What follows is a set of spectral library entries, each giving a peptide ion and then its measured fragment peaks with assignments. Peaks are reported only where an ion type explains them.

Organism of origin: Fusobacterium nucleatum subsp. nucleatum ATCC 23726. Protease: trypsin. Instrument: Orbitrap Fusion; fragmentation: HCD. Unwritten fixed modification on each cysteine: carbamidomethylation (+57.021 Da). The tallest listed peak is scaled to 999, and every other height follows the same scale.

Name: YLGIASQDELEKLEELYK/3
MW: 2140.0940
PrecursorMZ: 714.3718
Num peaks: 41
159.077 43 int(AS)
171.113 153 int(LG)
215.140 36 int(EL-CO)
216.098 57 int(SQ)
242.151 93 int(GIA)
242.187 34 int(KL)
243.135 72 int(EL)
244.094 48 int(QD)
245.078 42 int(DE)
249.160 999 a2
277.155 291 b2
284.198 29 int(LGI)
292.167 34 y2-H2O
310.177 248 y2
329.183 39 int(GIAS)
331.126 63 int(SQD)
334.177 285 b3
358.162 30 int(DEL)
372.178 78 int(ELE)
402.164 50 int(ASQD)
423.262 86 y3
460.169 42 int(SQDE)
485.262 36 int(LEEL)
500.274 43 int(ELEK)
552.305 102 y4
681.348 96 y5
704.868 38 y11²⁺
760.387 45 y12-NH3²⁺
776.420 31 y6-H2O
794.433 136 y6
812.412 133 y13²⁺
839.422 47 y14-NH3²⁺
847.931 115 y14²⁺
922.528 136 y7
932.984 83 y16²⁺
1033.552 28 y8-H2O
1051.570 133 y8
1164.653 98 y9
1293.697 63 y10
1408.726 135 y11
1623.821 41 y13
Assignment confidence: 0.99

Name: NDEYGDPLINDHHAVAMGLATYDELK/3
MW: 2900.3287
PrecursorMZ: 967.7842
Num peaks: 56
173.092 66 int(AT)
183.149 121 int(PL-CO)
202.083 214 a2
211.144 152 int(PL)
212.067 50 b2-H2O
213.051 171 b2-NH3
215.139 64 int(EL-CO)
228.135 83 int(IN)
230.078 999 b2
242.150 62 int(AVA)
242.187 79 y2-H2O
243.134 67 int(EL)
245.077 199 int(DE)
247.108 92 int(TY-H2O)
260.197 208 y2
265.119 90 int(TY)
270.109 52 int(GDP)
275.125 63 int(HH)
279.098 58 int(YD)
326.172 53 int(DPL)
336.120 93 int(YGD)
341.110 102 b3-H2O
342.094 181 b3-NH3
343.162 61 int(IND)
343.199 51 int(GLAT)
359.121 837 b3
371.231 161 y3-H2O
380.147 56 int(TYD)
383.194 70 int(GDPL)
389.241 126 y3
390.131 77 int(DEY-H2O)
408.141 103 int(DEY)
504.268 171 y4
522.185 54 b4
553.300 155 int(PLIND)
667.332 170 y5
690.359 130 int(PLINDH)
694.233 48 b6
768.380 216 y6
828.418 131 y15²⁺
839.417 193 y7
942.952 82 y17²⁺
999.495 107 y18²⁺
1009.523 219 y9
1095.556 69 y20-H2O²⁺
1104.562 375 y20²⁺
1123.537 72 y10-NH3
1140.563 145 y10
1190.584 90 y22²⁺
1211.601 233 y11
1272.119 54 y23²⁺
1310.667 152 y12
1364.678 62 y13-NH3
1381.706 189 y13
1518.765 142 y14
1655.826 70 y15
Assignment confidence: 0.99

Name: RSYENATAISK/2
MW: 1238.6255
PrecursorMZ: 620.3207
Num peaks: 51
129.102 403 y1-H2O
130.086 186 y1-NH3
136.076 14 immonium Y
147.113 332 y1
155.082 28 int(AT-H2O)
157.134 28 int(AI-CO)
173.092 17 int(AT)
173.129 20 int(IS-CO)
185.129 18 int(AI)
201.124 61 int(IS)
216.135 204 y2-H2O
217.119 35 y2-NH3
227.114 17 b2-NH3
234.145 854 y2
244.141 14 b2
272.161 21 int(AIS)
325.649 40 b5²⁺
329.219 19 y3-H2O
347.230 136 y3
361.168 65 b6²⁺
379.210 15 a3
402.686 396 b7-H2O²⁺
407.205 47 b3
411.692 90 b7²⁺
418.267 80 y4
438.205 125 b8-H2O²⁺
447.210 14 b8²⁺
508.252 25 a4
519.221 23 b4-NH3
519.315 28 y5
536.248 150 b4
611.317 43 p-H2O²⁺
611.814 55 p-NH3²⁺
633.266 25 b5-NH3
650.291 229 b5
693.334 87 a6
704.303 20 b6-NH3
721.329 234 b6
794.381 88 a7
804.366 279 b7-H2O
822.378 272 b7
865.419 519 a8
875.403 52 b8-H2O
876.392 99 b8-NH3
893.413 999 b8
978.503 577 a9
989.475 24 b9-NH3
1006.498 259 b9
1065.535 102 a10
1075.519 33 b10-H2O
1093.529 89 b10
Assignment confidence: 0.99

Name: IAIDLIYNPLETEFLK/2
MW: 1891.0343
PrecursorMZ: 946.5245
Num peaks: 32
157.134 240 a2
185.129 477 b2
260.197 93 y2
298.213 115 b3
300.156 545 int(AID)
325.187 52 int(NPL)
340.187 269 int(PLE)
342.203 709 int(IDL)
378.167 94 int(TEF)
385.245 166 a4
391.199 56 int(IYN)
395.230 63 b4-H2O
407.266 134 y3
413.240 999 b4
441.235 95 int(PLET)
454.231 101 int(NPLE)
455.288 103 int(IDLI)
498.330 184 a5
526.325 323 b5
536.309 138 y4
570.279 146 int(PLETE)
637.357 311 y5
717.347 179 int(PLETEF)
766.400 163 y6
879.483 53 y7
958.525 79 y8-H2O
976.536 737 y8
1073.555 58 y9-NH3
1090.578 282 y9
1253.642 556 y10
1366.727 202 y11
1594.837 78 y13
Assignment confidence: 0.99